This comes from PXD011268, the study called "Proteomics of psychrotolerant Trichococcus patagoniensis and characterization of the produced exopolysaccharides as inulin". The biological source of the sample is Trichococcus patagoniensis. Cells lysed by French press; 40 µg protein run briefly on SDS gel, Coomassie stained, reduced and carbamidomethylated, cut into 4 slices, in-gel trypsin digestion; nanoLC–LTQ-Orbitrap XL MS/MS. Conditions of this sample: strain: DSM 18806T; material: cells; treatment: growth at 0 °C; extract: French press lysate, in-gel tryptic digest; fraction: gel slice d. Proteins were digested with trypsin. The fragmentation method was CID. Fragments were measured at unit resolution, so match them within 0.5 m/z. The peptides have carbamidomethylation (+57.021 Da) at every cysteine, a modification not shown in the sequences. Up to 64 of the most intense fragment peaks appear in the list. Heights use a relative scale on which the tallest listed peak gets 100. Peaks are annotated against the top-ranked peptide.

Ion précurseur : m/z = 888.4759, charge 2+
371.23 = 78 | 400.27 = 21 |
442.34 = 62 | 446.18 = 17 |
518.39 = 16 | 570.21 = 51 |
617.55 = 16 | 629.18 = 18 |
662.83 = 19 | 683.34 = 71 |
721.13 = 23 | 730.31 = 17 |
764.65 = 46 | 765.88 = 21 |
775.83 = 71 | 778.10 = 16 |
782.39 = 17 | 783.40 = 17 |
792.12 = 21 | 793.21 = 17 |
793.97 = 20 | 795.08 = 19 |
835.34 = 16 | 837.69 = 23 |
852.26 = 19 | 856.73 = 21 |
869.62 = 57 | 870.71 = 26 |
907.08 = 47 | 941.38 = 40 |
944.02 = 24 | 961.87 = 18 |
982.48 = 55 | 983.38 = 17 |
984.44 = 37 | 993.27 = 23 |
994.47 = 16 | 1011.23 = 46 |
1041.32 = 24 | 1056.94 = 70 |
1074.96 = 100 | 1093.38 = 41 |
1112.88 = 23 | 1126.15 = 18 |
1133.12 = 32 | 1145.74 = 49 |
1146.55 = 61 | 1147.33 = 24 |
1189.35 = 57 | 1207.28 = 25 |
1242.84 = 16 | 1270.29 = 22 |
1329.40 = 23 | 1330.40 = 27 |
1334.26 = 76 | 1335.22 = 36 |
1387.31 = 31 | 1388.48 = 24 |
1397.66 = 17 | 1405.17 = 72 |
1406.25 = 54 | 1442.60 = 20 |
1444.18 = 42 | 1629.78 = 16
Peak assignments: 371.23 -> y3 +PVR; 442.34 -> y4 +A; 570.21 -> y5 +Q; 683.34 -> y6 +L; 782.39 -> y7 +V; 869.62 -> y8 +S; 982.48 -> y9 +L; 1242.84 -> y11 +M(ox)L; 1329.40 -> y12 +S; 1442.60 -> y13 +L; 907.08 -> b8; 1093.38 -> b10 +SV; 1629.78 -> y15-NH3; 870.71 -> y8 iso1; 983.38 -> y9 iso1
Sequences that fit:
1. EGM(ox)LSM(ox)LLSVLQAPVR	0.99
Modified residues: oxidation on M3 and oxidation on M6 | Chemical formula: C76H134N20O24S2 | Matched intensity: 28% | Bonds covered: 10 of 15 | Neutral mass: 1774.937 Da | Order not shown by the fragments: E1-M3, M6-L7, P14-R16